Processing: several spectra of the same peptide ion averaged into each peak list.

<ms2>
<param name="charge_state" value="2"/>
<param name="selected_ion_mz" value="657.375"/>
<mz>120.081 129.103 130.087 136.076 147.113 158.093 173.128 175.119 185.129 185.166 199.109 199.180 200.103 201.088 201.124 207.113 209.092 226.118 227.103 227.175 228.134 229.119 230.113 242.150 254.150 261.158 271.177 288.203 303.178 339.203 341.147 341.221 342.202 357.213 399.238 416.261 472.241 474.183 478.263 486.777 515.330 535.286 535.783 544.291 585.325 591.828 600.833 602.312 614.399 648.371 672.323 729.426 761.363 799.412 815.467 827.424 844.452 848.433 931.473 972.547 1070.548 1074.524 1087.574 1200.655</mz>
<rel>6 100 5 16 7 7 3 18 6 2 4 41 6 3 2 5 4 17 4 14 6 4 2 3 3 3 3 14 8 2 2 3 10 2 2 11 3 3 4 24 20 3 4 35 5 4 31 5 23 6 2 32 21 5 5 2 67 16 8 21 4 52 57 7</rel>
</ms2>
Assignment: ILDKDDVVQLR, probability 99%
Explained intensity: 61%
Cleavages seen: 10 of 10
Source protein: Multidrug resistance protein MdtE (mdtE, P37636)
Ion assignments:
y_7	844.452
y_9	1087.574
a_2	199.180
y_9++	544.291
y_6	729.426
y_10++	600.833
y_8++	486.777
y_5	614.399
y_8	972.547
y_4	515.330
y_1	175.119
b_2	227.175
y_2	288.203
y_3	416.261
b_3	342.202
y_10	1200.655
y_1-NH3	158.093
precursor-H2O++	648.371
int VQ	228.134
b_5	585.325
b_7	799.412
int LD	229.119
y_9-NH3++	535.783
y_10-H2O++	591.828
y_8-NH3++	478.263
y_9-NH3	1070.548
y_9-H2O++	535.286
int DKDD	474.183
int QL	242.150
y_2-NH3	271.177
int LDKD	472.241
int VQL	341.221
int LD-CO	201.124
int LDK	357.213
y_7-NH3	827.424
y_3-NH3	399.238

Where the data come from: organism=Escherichia coli. Fragmentation mode: HCD.